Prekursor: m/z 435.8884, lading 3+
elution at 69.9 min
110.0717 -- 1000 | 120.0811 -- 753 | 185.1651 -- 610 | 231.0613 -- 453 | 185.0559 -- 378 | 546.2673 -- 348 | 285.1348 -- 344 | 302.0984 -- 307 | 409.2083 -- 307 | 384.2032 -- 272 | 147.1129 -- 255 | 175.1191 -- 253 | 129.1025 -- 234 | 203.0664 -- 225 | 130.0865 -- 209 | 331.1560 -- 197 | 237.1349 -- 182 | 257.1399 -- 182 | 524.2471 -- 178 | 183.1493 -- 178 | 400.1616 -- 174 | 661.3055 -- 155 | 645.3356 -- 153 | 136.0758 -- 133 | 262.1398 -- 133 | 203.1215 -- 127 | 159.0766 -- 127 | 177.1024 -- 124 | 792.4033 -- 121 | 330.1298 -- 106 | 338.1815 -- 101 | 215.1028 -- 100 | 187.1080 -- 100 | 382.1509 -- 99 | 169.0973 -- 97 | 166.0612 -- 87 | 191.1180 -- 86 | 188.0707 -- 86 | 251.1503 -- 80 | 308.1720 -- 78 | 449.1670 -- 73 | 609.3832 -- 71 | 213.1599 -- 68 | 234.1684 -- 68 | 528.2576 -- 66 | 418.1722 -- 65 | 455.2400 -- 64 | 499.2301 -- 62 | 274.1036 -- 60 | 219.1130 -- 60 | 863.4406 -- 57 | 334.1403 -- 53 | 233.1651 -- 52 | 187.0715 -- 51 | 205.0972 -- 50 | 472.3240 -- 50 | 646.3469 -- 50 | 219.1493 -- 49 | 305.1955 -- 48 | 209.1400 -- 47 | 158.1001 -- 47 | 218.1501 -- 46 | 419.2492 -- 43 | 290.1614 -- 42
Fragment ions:
110.0717: imm H
120.0811: imm F
129.1025: y1-18
130.0865: y1-17
147.1129: y1
185.1651: a2
213.1599: b2
262.1398: y2
302.0984: int DDA
330.1298: int VDD
334.1403: int DAF
384.2032: int FVH
400.1616: int HFD
409.2083: y3
449.1670: int DDAF
455.2400: int AFVH
499.2301: int VHFD
528.2576: y4-18
546.2673: y4
645.3356: y5
792.4033: y6
863.4406: y7
Call: IVDDAFVHFDK (confidence 0.99)
Molecular formula: C61H88N14O18; Share of listed intensity explained: 52%; Precursor neutral mass: 1304.643 Da; Peptide ends: one end was not made by the enzyme; Stretches of unproven order: I1-V2

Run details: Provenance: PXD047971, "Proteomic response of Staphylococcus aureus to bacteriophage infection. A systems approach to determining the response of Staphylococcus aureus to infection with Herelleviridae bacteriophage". Sample organism: Staphylococcus aureus. Experimental condition: strain: SA191REV (sequence type 239); material: cells; medium: LB. The protease here was trypsin. Mass spectrometer used: Q Exactive HF.